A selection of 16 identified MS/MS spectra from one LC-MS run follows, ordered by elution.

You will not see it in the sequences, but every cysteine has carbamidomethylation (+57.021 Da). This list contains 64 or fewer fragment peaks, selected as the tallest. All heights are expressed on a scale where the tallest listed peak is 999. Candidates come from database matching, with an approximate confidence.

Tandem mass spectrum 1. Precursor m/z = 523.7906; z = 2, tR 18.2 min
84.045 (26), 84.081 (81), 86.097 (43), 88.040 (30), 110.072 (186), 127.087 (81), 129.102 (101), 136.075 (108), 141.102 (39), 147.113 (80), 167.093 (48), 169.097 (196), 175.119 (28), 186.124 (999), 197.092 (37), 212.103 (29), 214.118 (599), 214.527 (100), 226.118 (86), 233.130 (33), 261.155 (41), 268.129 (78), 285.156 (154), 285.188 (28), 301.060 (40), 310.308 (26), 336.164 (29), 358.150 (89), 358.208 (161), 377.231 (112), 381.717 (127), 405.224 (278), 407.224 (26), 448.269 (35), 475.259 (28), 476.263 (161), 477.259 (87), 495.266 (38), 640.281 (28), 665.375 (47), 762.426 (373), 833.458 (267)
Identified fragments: 147.113 -> y1, 261.155 -> y2, 358.208 -> y3, 495.266 -> y4, 665.375 -> y6, 762.426 -> y7, 381.717 -> y7^2, 833.458 -> y8, 214.118 -> b2, 285.156 -> b3, 129.102 -> y1-H2O, 477.259 -> y4-H2O, 197.092 -> b2-NH3, 268.129 -> b3-NH3, 186.124 -> a2, 141.102 -> int AP-CO, 169.097 -> int AP, 212.103 -> int PN, 226.118 -> int APG, 405.224 -> int PGLH, 84.081 -> imm(K-NH3), 86.097 -> imm(L/I), 110.072 -> imm(H)
Candidates:
1. NVAPGLHPNK | 0.99
Mass error: -0.2 ppm; Measured neutral mass: 1045.567 Da

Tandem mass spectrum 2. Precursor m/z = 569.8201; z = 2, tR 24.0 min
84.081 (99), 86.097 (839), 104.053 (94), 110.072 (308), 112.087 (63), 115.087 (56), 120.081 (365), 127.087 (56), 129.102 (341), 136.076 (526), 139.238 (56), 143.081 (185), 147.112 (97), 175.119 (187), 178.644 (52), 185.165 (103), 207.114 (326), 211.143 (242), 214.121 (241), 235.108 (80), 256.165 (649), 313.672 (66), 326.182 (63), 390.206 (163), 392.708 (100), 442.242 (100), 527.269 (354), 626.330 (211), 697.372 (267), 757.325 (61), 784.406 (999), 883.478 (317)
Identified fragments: 175.119 -> y1, 390.206 -> y4, 527.269 -> y5, 626.330 -> y6, 313.672 -> y6^2, 697.372 -> y7, 784.406 -> y8, 392.708 -> y8^2, 883.478 -> y9, 442.242 -> y9^2, 143.081 -> b2, 256.165 -> b3, 115.087 -> a2, 86.097 -> imm(L/I), 110.072 -> imm(H), 112.087 -> imm(R-NH3)
Candidates:
1. AALVSAVHSGAR | 0.99
Mass error: +0.2 ppm; Measured neutral mass: 1137.626 Da

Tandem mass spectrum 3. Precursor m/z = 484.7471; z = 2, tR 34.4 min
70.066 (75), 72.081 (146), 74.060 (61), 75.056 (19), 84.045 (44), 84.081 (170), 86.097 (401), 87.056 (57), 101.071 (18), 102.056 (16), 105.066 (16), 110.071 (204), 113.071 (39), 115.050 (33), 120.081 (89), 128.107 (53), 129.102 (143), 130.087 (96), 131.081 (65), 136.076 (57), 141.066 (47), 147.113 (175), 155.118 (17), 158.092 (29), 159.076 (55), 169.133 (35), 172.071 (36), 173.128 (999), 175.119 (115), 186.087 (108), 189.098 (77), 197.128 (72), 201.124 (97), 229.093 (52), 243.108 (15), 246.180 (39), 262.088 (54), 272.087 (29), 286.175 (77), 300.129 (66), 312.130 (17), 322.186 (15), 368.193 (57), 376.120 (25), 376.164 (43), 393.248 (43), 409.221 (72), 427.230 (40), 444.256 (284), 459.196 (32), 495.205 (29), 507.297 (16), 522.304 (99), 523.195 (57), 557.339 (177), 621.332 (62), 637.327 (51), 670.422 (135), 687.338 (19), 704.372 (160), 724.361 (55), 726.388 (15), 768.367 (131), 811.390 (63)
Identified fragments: 147.113 -> y1, 246.180 -> y2, 393.248 -> y3, 507.297 -> y4, 621.332 -> y5, 768.367 -> y6, 201.124 -> b2, 129.102 -> y1-H2O, 130.087 -> y1-NH3, 704.372 -> y6-CH4SO, 173.128 -> a2, 229.093 -> int NN, 523.195 -> int M(ox)NNF, 72.081 -> imm(V), 84.081 -> imm(K-NH3), 86.097 -> imm(L/I), 87.056 -> imm(N), 120.081 -> imm(F)
Candidates:
1. SIM(ox)NNFVK | 0.99
Mass error: -0.1 ppm; Measured neutral mass: 967.480 Da
Likely interfering peptide: GGGQIIPTAR [z=2] - 115.050 -> b2, 172.071 -> b3, 175.119 -> y1, 300.129 -> b4, 444.256 -> y4, 557.339 -> y5, 670.422 -> y6

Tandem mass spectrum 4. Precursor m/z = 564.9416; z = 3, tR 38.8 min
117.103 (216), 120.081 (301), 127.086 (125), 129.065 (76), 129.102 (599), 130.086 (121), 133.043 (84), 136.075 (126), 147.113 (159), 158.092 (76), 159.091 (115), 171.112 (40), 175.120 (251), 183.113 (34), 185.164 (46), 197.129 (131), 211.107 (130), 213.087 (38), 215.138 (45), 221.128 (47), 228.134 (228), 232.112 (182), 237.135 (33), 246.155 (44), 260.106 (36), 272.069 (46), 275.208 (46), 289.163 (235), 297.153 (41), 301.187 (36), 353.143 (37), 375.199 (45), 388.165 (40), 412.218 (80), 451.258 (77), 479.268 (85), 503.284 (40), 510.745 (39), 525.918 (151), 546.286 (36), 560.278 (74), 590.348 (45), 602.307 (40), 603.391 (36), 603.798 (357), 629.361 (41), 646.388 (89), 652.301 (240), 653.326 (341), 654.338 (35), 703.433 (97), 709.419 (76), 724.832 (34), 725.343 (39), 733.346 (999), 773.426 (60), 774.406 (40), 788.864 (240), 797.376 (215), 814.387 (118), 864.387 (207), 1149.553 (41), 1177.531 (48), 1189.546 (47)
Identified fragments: 175.120 -> y1, 289.163 -> y2, 652.301 -> y5, 864.387 -> y7, 510.745 -> y8^2, 560.278 -> y9^2, 603.798 -> y10^2, 653.326 -> y11^2, 733.346 -> y12^2, 797.376 -> y13^2, 228.134 -> b2, 388.165 -> b3, 158.092 -> y1-NH3, 1189.546 -> y10-NH3, 724.832 -> y12-NH3^2, 788.864 -> y13-NH3^2, 211.107 -> b2-NH3, 213.087 -> int PD, 232.112 -> int CV-CO, 260.106 -> int CV, 120.081 -> imm(F), 133.043 -> imm(C(cam))
Candidates:
1. VQCVSVRPDSFENR | 0.99
Mass error: -1.2 ppm; Measured neutral mass: 1691.803 Da

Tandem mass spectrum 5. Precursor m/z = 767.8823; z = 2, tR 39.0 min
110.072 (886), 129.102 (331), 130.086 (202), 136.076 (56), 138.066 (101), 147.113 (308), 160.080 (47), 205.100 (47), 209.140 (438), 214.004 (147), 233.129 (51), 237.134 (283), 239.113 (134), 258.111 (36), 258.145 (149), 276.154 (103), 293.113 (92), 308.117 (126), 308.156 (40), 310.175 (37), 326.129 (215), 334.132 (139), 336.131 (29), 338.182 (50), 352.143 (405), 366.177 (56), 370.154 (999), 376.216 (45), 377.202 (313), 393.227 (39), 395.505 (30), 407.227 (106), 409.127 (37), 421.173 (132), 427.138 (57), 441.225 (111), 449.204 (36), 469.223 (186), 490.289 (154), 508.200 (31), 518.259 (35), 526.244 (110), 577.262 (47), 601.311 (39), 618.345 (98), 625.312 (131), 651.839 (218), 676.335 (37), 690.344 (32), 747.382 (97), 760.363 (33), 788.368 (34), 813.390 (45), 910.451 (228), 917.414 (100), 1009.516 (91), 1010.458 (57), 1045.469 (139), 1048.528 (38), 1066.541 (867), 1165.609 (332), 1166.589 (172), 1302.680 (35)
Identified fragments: 147.113 -> y1, 276.154 -> y2, 377.202 -> y3, 490.289 -> y4, 618.345 -> y5, 747.382 -> y6, 910.451 -> y7, 1009.516 -> y8, 1066.541 -> y9, 1165.609 -> y10, 1302.680 -> y11, 651.839 -> y11^2, 370.154 -> b3, 469.223 -> b4, 526.244 -> b5, 625.312 -> b6, 788.368 -> b7, 917.414 -> b8, 1045.469 -> b9, 129.102 -> y1-H2O, 130.086 -> y1-NH3, 258.145 -> y2-H2O, 601.311 -> y5-NH3, 1048.528 -> y9-H2O, 352.143 -> b3-H2O, 205.100 -> a2, 441.225 -> a4, 209.140 -> int HV-CO, 237.134 -> int HV, 239.113 -> int TH, 258.111 -> int EQ, 293.113 -> int YE, 338.182 -> int THV, 393.227 -> int HVGV, 421.173 -> int YEQ, 449.204 -> int GVYE, 110.072 -> imm(H), 136.076 -> imm(Y)
Candidates:
1. MTHVGVYEQITEK | 0.99
Mass error: +0.2 ppm; Measured neutral mass: 1533.750 Da

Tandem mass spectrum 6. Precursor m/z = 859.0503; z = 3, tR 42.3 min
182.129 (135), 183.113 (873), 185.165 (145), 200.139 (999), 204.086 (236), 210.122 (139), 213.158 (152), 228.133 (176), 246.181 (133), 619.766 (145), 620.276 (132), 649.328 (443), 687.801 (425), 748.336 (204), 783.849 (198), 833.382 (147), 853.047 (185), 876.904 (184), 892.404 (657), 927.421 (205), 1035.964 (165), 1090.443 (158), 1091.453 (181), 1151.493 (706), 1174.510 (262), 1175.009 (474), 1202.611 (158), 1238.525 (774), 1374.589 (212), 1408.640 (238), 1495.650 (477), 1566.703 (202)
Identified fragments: 649.328 -> y6, 892.404 -> y8, 1151.493 -> y11, 1238.525 -> y12, 619.766 -> y12^2, 1408.640 -> y14, 1495.650 -> y15, 748.336 -> y15^2, 1566.703 -> y16, 783.849 -> y16^2, 833.382 -> y17^2, 876.904 -> y18^2, 927.421 -> y19^2, 1174.510 -> y23^2, 228.133 -> b2, 210.122 -> b2-H2O, 200.139 -> a2, 853.047 -> precursor-H2O^3, 1175.009 -> y23^2 M+1
Candidates:
1. QVYDDTTSVASGLSGSDQDSGRSDK | 0.90
Mass error: -1.0 ppm; Measured neutral mass: 2574.129 Da

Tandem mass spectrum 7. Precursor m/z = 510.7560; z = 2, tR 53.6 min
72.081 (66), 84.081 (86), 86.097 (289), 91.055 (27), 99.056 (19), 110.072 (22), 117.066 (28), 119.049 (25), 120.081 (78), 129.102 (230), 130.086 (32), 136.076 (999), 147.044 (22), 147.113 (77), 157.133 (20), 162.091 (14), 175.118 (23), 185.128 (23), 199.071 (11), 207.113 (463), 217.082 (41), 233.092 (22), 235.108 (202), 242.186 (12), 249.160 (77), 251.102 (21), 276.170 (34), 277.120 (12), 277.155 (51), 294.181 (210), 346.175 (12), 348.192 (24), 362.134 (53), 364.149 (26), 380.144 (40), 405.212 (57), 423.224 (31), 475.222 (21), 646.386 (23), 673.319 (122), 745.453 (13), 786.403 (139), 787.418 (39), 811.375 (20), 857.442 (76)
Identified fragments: 147.113 -> y1, 294.181 -> y2, 423.224 -> y3, 673.319 -> y5, 786.403 -> y6, 857.442 -> y7, 235.108 -> b2, 348.192 -> b3, 129.102 -> y1-H2O, 130.086 -> y1-NH3, 276.170 -> y2-H2O, 277.155 -> y2-NH3, 405.212 -> y3-H2O, 207.113 -> a2, 157.133 -> int AL-CO, 185.128 -> int AL, 199.071 -> int SE-H2O, 217.082 -> int SE, 233.092 -> int YS-H2O, 251.102 -> int YS, 277.120 -> int EF, 362.134 -> int YSE-H2O, 364.149 -> int SEF, 380.144 -> int YSE, 84.081 -> imm(K-NH3), 86.097 -> imm(L/I), 120.081 -> imm(F), 136.076 -> imm(Y)
Candidates:
1. YALYSEFK | 0.99
Mass error: +1.0 ppm; Measured neutral mass: 1019.497 Da

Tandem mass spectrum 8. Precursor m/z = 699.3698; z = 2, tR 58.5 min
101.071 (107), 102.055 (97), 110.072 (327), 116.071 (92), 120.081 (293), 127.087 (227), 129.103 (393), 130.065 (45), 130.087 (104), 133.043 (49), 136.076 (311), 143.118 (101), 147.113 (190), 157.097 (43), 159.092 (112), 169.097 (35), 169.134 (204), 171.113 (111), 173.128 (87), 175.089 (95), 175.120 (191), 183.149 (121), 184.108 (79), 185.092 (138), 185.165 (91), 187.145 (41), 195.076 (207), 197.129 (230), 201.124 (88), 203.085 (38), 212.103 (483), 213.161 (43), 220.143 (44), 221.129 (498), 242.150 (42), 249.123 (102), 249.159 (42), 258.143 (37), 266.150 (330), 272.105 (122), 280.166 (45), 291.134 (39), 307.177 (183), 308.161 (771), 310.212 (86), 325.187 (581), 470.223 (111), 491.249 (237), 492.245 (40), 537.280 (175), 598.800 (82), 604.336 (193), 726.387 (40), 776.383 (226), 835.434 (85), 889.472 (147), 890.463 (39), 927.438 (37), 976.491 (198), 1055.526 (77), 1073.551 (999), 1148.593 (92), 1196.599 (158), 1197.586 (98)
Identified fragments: 147.113 -> y1, 491.249 -> y4, 604.336 -> y5, 776.383 -> y7, 889.472 -> y8, 976.491 -> y9, 1073.551 -> y10, 537.280 -> y10^2, 212.103 -> b2, 325.187 -> b3, 129.103 -> y1-H2O, 130.087 -> y1-NH3, 258.143 -> y2-H2O, 195.076 -> b2-NH3, 307.177 -> b3-H2O, 308.161 -> b3-NH3, 492.245 -> b5-NH3, 890.463 -> b9-NH3, 184.108 -> a2, 143.118 -> int IG-CO, 157.097 -> int PS-CO, 171.113 -> int IG, 173.128 -> int SI-CO, 185.092 -> int PS, 201.124 -> int SI, 470.223 -> int PSIGD, 101.071 -> imm(Q), 102.055 -> imm(E)
Candidates:
1. NPLPSIGDISQEK | 0.99
Mass error: +3.7 ppm; Measured neutral mass: 1396.725 Da

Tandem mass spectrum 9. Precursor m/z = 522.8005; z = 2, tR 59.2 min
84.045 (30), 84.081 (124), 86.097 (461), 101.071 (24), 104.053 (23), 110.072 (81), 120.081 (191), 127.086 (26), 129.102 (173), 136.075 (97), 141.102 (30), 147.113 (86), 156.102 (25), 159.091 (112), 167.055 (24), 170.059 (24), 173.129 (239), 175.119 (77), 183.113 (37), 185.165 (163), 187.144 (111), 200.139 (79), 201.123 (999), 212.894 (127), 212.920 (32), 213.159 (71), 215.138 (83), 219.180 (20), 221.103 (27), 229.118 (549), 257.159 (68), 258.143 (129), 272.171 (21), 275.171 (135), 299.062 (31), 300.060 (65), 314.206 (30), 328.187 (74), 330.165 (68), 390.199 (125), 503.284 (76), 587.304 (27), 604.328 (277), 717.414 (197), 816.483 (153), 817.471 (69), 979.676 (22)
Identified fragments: 147.113 -> y1, 275.171 -> y2, 390.199 -> y3, 503.284 -> y4, 604.328 -> y5, 717.414 -> y6, 816.483 -> y7, 229.118 -> b2, 328.187 -> b3, 129.102 -> y1-H2O, 257.159 -> y2-H2O, 258.143 -> y2-NH3, 587.304 -> y5-NH3, 201.123 -> a2, 185.165 -> int IV-CO, 187.144 -> int IT-CO, 213.159 -> int IV, 215.138 -> int IT, 314.206 -> int VIT, 330.165 -> int TLD, 84.045 -> imm(Q-NH3), 84.081 -> imm(K-NH3), 86.097 -> imm(L/I), 101.071 -> imm(Q)
Candidates:
1. DIVITLDQK | 0.99
Mass error: +0.2 ppm; Measured neutral mass: 1043.586 Da

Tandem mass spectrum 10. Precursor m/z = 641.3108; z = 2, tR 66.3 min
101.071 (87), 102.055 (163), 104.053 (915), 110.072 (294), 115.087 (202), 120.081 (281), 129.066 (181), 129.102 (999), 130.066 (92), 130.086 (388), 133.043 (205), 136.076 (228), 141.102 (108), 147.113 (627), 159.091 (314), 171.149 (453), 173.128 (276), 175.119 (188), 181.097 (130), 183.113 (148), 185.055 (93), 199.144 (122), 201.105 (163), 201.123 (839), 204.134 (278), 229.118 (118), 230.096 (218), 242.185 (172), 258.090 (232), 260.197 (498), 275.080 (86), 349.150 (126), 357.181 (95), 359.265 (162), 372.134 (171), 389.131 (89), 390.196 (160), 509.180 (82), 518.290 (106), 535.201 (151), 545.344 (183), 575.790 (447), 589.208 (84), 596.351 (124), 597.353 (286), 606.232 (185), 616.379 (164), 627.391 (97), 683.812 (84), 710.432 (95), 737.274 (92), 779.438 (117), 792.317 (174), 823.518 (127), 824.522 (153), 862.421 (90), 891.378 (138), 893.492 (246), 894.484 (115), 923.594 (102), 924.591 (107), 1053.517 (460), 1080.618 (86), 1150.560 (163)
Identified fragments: 147.113 -> y1, 260.197 -> y2, 359.265 -> y3, 545.344 -> y4, 616.379 -> y5, 779.438 -> y6, 893.492 -> y7, 1053.517 -> y8, 1150.560 -> y9, 575.790 -> y9^2, 389.131 -> b3, 737.274 -> b6, 129.102 -> y1-H2O, 130.086 -> y1-NH3, 242.185 -> y2-H2O, 201.105 -> a2, 349.150 -> int NYA, 372.134 -> int PCN, 509.180 -> int CNYA, 535.201 -> int PCNY, 606.232 -> int PCNYA, 792.317 -> int PCNYAW, 104.053 -> imm(M), 133.043 -> imm(C(cam)), 136.076 -> imm(Y), 159.091 -> imm(W)
Candidates:
1. MPCNYAWVLK | 0.99
Mass error: +1.9 ppm; Measured neutral mass: 1280.607 Da

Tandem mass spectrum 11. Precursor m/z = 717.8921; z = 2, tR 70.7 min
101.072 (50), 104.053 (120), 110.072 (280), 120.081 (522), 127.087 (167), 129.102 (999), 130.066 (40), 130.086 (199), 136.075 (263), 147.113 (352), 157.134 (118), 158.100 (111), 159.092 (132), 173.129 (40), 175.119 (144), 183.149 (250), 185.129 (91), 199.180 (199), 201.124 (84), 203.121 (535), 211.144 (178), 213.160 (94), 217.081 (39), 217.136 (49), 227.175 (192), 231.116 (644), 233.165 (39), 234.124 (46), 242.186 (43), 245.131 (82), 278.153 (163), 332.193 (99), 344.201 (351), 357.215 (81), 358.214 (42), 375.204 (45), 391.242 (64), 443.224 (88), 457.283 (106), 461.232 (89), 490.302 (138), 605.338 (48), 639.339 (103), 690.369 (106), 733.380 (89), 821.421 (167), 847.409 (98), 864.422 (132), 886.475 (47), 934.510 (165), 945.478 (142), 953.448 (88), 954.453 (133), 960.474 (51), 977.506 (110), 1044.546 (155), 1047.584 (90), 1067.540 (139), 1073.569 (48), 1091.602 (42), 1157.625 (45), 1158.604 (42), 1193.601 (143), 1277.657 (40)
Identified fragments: 147.113 -> y1, 278.153 -> y2, 391.242 -> y3, 490.302 -> y4, 605.338 -> y5, 977.506 -> y8, 1193.601 -> y10, 242.186 -> b2, 357.215 -> b3, 945.478 -> b8, 1044.546 -> b9, 1157.625 -> b10, 129.102 -> y1-H2O, 130.086 -> y1-NH3, 960.474 -> y8-NH3, 101.072 -> imm(Q), 104.053 -> imm(M)
Candidates:
1. KLDTQMLDVLMK | 0.99
Mass error: +5.2 ppm; Measured neutral mass: 1433.770 Da

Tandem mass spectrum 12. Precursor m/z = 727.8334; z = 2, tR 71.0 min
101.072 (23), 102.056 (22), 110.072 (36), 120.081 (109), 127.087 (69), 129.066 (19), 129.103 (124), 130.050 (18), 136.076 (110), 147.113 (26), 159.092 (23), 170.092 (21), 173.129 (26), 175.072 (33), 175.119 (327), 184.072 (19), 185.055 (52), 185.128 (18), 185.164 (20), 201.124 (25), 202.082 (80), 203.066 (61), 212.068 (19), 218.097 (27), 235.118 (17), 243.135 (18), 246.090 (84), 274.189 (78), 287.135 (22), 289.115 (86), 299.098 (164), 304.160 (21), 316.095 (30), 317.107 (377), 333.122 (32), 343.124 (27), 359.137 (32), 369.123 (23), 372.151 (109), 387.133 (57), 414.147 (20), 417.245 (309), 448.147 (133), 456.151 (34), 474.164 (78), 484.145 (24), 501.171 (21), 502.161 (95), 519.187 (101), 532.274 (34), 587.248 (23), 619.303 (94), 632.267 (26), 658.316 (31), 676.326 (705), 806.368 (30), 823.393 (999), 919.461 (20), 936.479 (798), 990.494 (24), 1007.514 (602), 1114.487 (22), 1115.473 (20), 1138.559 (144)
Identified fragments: 175.119 -> y1, 304.160 -> y2, 417.245 -> y3, 532.274 -> y4, 619.303 -> y5, 676.326 -> y6, 823.393 -> y7, 936.479 -> y8, 1007.514 -> y9, 1138.559 -> y10, 203.066 -> b2, 317.107 -> b3, 448.147 -> b4, 519.187 -> b5, 632.267 -> b6, 287.135 -> y2-NH3, 658.316 -> y6-H2O, 806.368 -> y7-NH3, 919.461 -> y8-NH3, 990.494 -> y9-NH3, 185.055 -> b2-H2O, 299.098 -> b3-H2O, 501.171 -> b5-H2O, 502.161 -> b5-NH3, 175.072 -> a2, 289.115 -> a3, 184.072 -> int SN-H2O, 185.128 -> int AL, 202.082 -> int SN, 218.097 -> int NM-CO, 243.135 -> int LE, 246.090 -> int NM, 333.122 -> int SNM, 102.056 -> imm(E), 120.081 -> imm(F)
Candidates:
1. DSNMALFGSDLER | 0.99
Mass error: +1.0 ppm; Measured neutral mass: 1453.652 Da

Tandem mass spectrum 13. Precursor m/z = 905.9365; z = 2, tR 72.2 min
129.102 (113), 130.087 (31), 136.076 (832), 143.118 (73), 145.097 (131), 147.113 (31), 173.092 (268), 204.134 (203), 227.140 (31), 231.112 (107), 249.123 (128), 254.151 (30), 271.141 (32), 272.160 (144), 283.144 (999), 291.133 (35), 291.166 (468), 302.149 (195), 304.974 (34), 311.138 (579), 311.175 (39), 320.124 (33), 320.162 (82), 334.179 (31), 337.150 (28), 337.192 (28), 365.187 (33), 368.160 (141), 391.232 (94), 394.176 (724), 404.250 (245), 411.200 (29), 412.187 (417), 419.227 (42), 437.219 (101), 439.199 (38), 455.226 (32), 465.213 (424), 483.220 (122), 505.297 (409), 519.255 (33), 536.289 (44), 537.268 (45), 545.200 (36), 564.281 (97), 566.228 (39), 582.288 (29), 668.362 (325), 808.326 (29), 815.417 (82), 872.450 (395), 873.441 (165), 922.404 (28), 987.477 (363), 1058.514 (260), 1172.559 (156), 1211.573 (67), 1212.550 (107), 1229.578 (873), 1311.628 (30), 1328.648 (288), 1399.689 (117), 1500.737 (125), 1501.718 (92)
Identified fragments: 147.113 -> y1, 204.134 -> y2, 291.166 -> y3, 404.250 -> y4, 505.297 -> y5, 668.362 -> y6, 872.450 -> y8, 987.477 -> y9, 1058.514 -> y10, 1172.559 -> y11, 1229.578 -> y12, 1328.648 -> y13, 1399.689 -> y14, 1500.737 -> y15, 311.138 -> b2, 412.187 -> b3, 483.220 -> b4, 582.288 -> b5, 129.102 -> y1-H2O, 130.087 -> y1-NH3, 1211.573 -> y12-H2O, 1212.550 -> y12-NH3, 1311.628 -> y13-NH3, 394.176 -> b3-H2O, 465.213 -> b4-H2O, 564.281 -> b5-H2O, 283.144 -> a2, 455.226 -> a4, 145.097 -> int TA-CO, 173.092 -> int TA, 231.112 -> int FT-H2O, 249.123 -> int FT, 254.151 -> int TAV-H2O, 271.141 -> int VGN, 272.160 -> int TAV, 302.149 -> int FTA-H2O, 320.124 -> int DGF, 320.162 -> int FTA, 368.160 -> int GFY, 419.227 -> int FTAV, 136.076 -> imm(Y)
Candidates:
1. YFTAVGNADGFYTLSGK | 0.99
Mass error: +0.6 ppm; Measured neutral mass: 1809.858 Da

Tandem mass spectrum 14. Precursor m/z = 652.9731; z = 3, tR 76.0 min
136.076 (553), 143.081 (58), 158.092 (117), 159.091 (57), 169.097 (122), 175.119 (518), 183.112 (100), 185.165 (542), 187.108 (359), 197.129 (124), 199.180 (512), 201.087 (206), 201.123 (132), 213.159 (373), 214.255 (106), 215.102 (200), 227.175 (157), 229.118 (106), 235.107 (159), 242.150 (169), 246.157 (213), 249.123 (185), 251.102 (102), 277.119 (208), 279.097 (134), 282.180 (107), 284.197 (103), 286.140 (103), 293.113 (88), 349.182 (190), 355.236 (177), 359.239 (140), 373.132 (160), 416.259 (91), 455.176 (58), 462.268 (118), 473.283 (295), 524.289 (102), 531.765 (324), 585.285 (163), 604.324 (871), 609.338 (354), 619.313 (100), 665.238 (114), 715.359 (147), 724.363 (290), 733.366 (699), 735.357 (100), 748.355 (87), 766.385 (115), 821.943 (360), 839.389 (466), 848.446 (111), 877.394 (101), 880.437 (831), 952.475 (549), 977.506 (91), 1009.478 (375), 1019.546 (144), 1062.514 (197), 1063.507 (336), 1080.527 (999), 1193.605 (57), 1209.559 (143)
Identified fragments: 175.119 -> y1, 246.157 -> y2, 359.239 -> y3, 473.283 -> y4, 604.324 -> y5, 733.366 -> y6, 880.437 -> y7, 1009.478 -> y8, 1080.527 -> y9, 1209.559 -> y10, 213.159 -> b2, 284.197 -> b3, 355.236 -> b4, 585.285 -> b6, 748.355 -> b7, 877.394 -> b8, 158.092 -> y1-NH3, 715.359 -> y6-H2O, 1062.514 -> y9-H2O, 185.165 -> a2, 143.081 -> int AA, 201.087 -> int EA, 242.150 -> int VAA, 249.123 -> int EF-CO, 251.102 -> int DY-CO, 277.119 -> int EF, 279.097 -> int DY, 293.113 -> int YE, 136.076 -> imm(Y)
Candidates:
1. IVAADDYEAEFEMNLAR | 0.99
Mass error: +2.0 ppm; Measured neutral mass: 1955.897 Da
Likely interfering peptide: IIQLDDFISSR [z=2] - 227.175 -> b2, 349.182 -> y3, 462.268 -> y4, 609.338 -> y5, 724.363 -> y6, 839.389 -> y7, 952.475 -> y8

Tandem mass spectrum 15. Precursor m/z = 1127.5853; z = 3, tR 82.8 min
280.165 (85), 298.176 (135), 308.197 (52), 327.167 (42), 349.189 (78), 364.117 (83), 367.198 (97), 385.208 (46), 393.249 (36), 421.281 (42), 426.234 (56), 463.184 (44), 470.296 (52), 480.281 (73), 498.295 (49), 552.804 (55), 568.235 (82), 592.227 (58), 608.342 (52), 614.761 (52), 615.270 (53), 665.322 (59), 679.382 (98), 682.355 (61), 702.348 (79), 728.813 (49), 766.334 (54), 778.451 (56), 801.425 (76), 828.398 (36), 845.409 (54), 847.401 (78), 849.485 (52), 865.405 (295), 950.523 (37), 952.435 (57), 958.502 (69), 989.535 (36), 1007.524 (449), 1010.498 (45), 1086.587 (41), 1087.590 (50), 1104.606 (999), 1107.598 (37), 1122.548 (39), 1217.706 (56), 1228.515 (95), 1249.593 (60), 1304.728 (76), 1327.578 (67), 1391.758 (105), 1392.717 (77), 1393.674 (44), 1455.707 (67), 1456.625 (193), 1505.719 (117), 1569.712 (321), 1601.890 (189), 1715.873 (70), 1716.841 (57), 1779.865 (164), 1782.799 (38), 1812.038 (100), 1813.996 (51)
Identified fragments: 608.342 -> y5, 679.382 -> y6, 778.451 -> y7, 849.485 -> y8, 950.523 -> y9, 1104.606 -> y11, 552.804 -> y11^2, 1217.706 -> y12, 1304.728 -> y13, 1391.758 -> y14, 1601.890 -> y16, 1812.038 -> y18, 568.235 -> b5, 766.334 -> b7, 865.405 -> b8, 952.435 -> b9, 1228.515 -> b11, 614.761 -> b11^2, 1327.578 -> b12, 1456.625 -> b13, 728.813 -> b13^2, 1569.712 -> b14, 1779.865 -> b16, 989.535 -> y10-H2O, 1086.587 -> y11-H2O, 1087.590 -> y11-NH3, 463.184 -> b4-H2O, 847.401 -> b8-H2O, 1505.719 -> b14-CH4SO, 280.165 -> int PTV-H2O, 298.176 -> int PTV, 308.197 -> int PLP, 327.167 -> int PGTA, 364.117 -> int SM(ox)E, 385.208 -> int SPTV, 421.281 -> int LPLP, 426.234 -> int PGTAV, 498.295 -> int PLSSL
Candidates:
1. HLDDSPTVSM(ox)EVELPLPLSSLPGTAVANAYIK | 0.99
Mass error: +3.5 ppm; Measured neutral mass: 3379.734 Da

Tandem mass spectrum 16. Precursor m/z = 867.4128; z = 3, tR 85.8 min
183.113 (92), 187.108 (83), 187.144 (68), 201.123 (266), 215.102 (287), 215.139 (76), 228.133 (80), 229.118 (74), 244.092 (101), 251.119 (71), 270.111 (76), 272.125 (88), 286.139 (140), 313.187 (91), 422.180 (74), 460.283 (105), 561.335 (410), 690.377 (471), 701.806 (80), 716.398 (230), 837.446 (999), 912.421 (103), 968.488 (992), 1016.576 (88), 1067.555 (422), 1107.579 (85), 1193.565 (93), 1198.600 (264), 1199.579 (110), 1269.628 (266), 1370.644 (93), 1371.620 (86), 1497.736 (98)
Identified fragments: 460.283 -> y4, 561.335 -> y5, 690.377 -> y6, 837.446 -> y7, 968.488 -> y8, 1067.555 -> y9, 1198.600 -> y10, 1269.628 -> y11, 1497.736 -> y13, 1193.565 -> y22^2, 215.102 -> b2, 286.139 -> b3, 187.108 -> a2, 187.144 -> int TL-CO, 201.123 -> int DL-CO, 215.139 -> int TL, 229.118 -> int DL
Candidates:
1. VDASGEDETAKDLAMVMFETATLR | 0.90
Mass error: +0.8 ppm; Measured neutral mass: 2599.217 Da

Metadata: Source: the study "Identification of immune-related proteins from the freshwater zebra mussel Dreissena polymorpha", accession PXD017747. The sample was prepared from Dreissena polymorpha. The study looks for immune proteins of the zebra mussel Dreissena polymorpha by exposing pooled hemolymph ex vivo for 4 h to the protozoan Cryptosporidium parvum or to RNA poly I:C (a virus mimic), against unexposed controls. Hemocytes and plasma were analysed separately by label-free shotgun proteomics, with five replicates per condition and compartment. Proteolytic enzyme: trypsin. Analysis was carried out on Q Exactive HF.